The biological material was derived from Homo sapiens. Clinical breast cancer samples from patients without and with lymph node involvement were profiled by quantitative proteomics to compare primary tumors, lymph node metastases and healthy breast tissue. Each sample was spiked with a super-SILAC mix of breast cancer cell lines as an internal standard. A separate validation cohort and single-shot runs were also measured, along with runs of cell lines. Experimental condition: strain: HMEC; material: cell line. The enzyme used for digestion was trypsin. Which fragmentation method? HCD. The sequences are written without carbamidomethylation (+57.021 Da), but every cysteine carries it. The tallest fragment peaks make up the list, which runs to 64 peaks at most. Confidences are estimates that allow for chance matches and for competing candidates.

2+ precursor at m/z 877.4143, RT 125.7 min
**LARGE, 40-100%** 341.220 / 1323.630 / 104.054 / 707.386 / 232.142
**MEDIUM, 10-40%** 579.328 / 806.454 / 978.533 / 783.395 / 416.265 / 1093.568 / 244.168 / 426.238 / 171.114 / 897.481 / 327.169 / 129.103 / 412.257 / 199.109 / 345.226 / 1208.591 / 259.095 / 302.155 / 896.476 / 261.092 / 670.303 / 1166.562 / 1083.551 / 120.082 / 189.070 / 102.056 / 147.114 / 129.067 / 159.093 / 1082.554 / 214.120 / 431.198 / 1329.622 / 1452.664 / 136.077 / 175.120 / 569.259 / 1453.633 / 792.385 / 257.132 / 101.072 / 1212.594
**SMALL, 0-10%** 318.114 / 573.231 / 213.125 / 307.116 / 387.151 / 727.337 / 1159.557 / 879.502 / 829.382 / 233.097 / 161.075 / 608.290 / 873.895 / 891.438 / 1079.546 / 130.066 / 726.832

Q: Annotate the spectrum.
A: y12+ at 1323.630; M immonium at 104.054; y6+ at 707.386; y2+ at 232.142; y5+ at 579.328; y7+ at 806.454; y9+ at 978.533; y4+ at 416.265; y10+ at 1093.568; b2+ at 171.114; y3+ at 345.226; y11+ at 1208.591; b3+ at 302.155; internal-ME at 261.092; internal-GM at 189.070; E immonium at 102.056; b4+ at 431.198; y13+ at 1452.664; Y immonium at 136.077; y1+ at 175.120; Q immonium at 101.072; internal-GME at 318.114; y13++ 13C at 727.337; internal-ME-CO at 233.097; internal-GM-CO at 161.075; y13++ at 726.832

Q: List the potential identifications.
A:
  LGMEN(deam)DDTAVQYAIGR (99%)

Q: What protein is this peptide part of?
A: Cleavage stimulation factor subunit 1 (CSTF1, Q05048), residues 56 to 71.

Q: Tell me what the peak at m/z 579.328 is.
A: The peak at m/z 579.328 comes from y5+, that is, the last 5 residues (YAIGR), charge 1+.

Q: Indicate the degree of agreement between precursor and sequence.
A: With a calculated m/z of 877.4067, the error comes to +8.7 ppm.

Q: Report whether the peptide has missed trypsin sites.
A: Count: 0.